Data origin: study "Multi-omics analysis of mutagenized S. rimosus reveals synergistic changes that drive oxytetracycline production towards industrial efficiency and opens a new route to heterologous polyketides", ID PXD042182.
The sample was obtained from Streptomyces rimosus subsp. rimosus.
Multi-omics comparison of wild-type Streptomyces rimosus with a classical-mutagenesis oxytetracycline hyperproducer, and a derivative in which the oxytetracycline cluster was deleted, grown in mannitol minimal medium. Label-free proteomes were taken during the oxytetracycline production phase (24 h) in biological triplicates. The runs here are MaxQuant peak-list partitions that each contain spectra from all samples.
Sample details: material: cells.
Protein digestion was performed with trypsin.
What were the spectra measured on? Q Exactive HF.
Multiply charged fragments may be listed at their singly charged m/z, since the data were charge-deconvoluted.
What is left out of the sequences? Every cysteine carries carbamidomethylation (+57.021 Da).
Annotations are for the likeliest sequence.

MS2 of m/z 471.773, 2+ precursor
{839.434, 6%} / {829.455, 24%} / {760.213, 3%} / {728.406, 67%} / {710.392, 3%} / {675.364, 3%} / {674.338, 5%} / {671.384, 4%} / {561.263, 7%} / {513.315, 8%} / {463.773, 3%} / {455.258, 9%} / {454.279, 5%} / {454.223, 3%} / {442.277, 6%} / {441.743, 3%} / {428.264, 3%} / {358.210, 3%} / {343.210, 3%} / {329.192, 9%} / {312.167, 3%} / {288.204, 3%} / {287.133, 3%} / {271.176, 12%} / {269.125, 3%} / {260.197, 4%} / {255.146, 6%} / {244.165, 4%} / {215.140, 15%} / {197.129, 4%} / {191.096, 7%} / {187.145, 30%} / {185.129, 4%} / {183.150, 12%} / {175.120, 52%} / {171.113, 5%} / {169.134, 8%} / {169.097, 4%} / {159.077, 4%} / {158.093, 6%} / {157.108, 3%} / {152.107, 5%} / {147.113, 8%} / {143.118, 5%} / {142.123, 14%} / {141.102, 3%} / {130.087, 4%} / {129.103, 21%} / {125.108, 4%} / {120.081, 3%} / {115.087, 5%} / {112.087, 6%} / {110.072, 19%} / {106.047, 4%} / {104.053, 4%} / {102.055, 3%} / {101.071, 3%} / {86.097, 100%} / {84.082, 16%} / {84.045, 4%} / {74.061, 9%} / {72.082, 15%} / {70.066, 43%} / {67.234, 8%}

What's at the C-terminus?
Arginine, symbol R.

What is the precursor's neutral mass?
941.531 Da; that is (m/z − 1.00728) times 2.

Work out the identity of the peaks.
{"70.07": "imm(P)", "74.06": "imm(T)", "86.10": "imm(L/I)", "112.09": "imm(R-NH3)", "143.12": "int(IG-CO)", "157.11": "y1-H2O", "158.09": "y1-NH3", "159.08": "int(TG)", "171.11": "int(IG)", "175.12": "y1", "185.13": "int(AI)", "187.15": "a2", "197.13": "b2-H2O", "215.14": "b2", "244.17": "a3", "255.15": "y2-NH3", "287.13": "int(GGTA)", "312.17": "y3-NH3", "329.19": "y3", "442.28": "y4", "513.32": "y5", "710.39": "y8-H2O", "728.41": "y8", "829.46": "y9"}

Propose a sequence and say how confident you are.
LTGGTAIGPR (0.99)

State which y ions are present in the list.
y1, y3, y4, y5, y8 and y9.

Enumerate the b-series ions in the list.
b2.

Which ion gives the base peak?
You are looking at imm(L/I) at m/z 86.097, which corresponds to the immonium ion of leucine or isoleucine.